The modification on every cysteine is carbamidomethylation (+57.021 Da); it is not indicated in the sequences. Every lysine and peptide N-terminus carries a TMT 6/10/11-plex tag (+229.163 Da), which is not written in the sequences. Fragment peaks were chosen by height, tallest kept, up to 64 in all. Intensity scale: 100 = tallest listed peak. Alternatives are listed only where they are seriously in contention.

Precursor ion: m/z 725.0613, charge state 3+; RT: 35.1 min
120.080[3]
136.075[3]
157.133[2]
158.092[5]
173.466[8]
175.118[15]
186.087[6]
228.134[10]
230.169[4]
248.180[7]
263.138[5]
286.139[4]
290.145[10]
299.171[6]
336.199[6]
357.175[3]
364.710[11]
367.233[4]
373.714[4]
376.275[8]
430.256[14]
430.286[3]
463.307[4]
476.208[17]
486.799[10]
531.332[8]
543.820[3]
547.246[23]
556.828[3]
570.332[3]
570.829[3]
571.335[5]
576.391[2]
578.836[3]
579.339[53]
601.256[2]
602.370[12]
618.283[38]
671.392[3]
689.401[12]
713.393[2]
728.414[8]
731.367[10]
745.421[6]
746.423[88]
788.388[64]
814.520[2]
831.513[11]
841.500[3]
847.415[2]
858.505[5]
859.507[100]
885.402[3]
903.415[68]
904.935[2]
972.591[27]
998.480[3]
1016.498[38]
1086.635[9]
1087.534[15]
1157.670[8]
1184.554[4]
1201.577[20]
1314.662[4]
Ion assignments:
175.118 → y1 +R
290.145 → y2 +D
476.208 → y4 +GE
547.246 → y5 +A
618.283 → y6 +A
731.367 → y7 +L
788.388 → y8 +G
903.415 → y9 +D
1016.498 → y10 +L
1087.534 → y11 +A
1201.577 → y12 +N
1314.662 → y13 +L
430.286 → b2 +TV
531.332 → b3 +T
602.370 → b4 +A
689.401 → b5 +S
746.423 → b6 +G
859.507 → b7 +L
972.591 → b8 +L
1086.635 → b9 +N
1157.670 → b10 +A
158.092 → y1-17
601.256 → y6-17
885.402 → y9-18
998.480 → y10-18
1184.554 → y12-17
671.392 → b5-18
728.414 → b6-18
841.500 → b7-18
831.513 → a7
186.087 → internal NA
228.134 → internal LN
286.139 → internal LDG
299.171 → internal LNA
357.175 → internal ALDG
230.169 → tag ion
ID: TVTASGLLNALDGLAAGEDR (0.99)
Modified residues: only the fixed ones
Chemical formula: C89[13C]4H158N25[15N]O33
Calculated monoisotopic mass: 2172.1589 Da
Intensity explained: 78%
Cleavages seen: 17 of 19
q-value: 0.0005
Taxon: Chaetomium thermophilum
Residues whose order the peaks leave open: T1-V2, G17-E18

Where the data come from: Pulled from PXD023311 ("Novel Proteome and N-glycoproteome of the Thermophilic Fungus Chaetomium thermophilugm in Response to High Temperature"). Organism(s): Thermochaetoides thermophila. The sample: strain: CGMCC 3.17990; material: mycelium; medium: CCM medium; time: 3 days growth; temperature: 30, 50 and 55 °C mixed in one TMT set; fraction: 5. The protease here was trypsin. Spectra from Q Exactive Plus, fragmentation method HCD.